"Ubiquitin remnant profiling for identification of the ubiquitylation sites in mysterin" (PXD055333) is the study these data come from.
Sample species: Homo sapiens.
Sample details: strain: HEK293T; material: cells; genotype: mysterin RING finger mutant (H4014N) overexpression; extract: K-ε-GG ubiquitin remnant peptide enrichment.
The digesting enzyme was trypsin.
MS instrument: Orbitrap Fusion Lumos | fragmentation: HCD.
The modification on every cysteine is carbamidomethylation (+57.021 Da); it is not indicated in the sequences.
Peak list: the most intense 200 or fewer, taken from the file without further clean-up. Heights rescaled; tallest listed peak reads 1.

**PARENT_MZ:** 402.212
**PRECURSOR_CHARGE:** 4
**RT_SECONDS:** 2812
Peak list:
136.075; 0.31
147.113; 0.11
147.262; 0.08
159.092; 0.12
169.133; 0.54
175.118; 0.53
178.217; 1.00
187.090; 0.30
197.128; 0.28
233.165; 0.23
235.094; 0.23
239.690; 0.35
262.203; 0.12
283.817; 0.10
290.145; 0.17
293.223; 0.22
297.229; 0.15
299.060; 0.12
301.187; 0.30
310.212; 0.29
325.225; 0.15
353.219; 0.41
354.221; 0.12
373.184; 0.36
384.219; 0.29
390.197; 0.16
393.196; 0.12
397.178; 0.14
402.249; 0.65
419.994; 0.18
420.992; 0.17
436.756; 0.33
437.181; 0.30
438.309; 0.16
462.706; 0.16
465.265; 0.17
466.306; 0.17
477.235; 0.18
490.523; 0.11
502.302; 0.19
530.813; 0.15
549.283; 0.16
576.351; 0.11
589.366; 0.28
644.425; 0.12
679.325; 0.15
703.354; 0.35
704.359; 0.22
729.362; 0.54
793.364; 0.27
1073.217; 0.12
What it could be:
  IKPVLMMNK(+114.04)M(+15.99)DR - 0.99
PTMs: a diglycine remnant of ubiquitin on K9 and oxidation on M10; Chemical formula: C67H120N20O19S3; Monoisotopic mass: 1604.8201 Da; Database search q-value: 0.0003; Protein match: Elongation factor 2 (EEF2, P13639); Taxon: Homo sapiens; Measured neutral mass: 1604.819 Da; Order not shown by the fragments: I1-V4, L5-M6
Assignments: y1 at 175.118, y2 at 290.145, y3 at 437.181, y4 at 679.325, y5 at 793.364, y5++ at 397.178, y6++ at 462.706, b4 at 438.309, y3-CH4SO at 373.184, y5-CH4SO at 729.362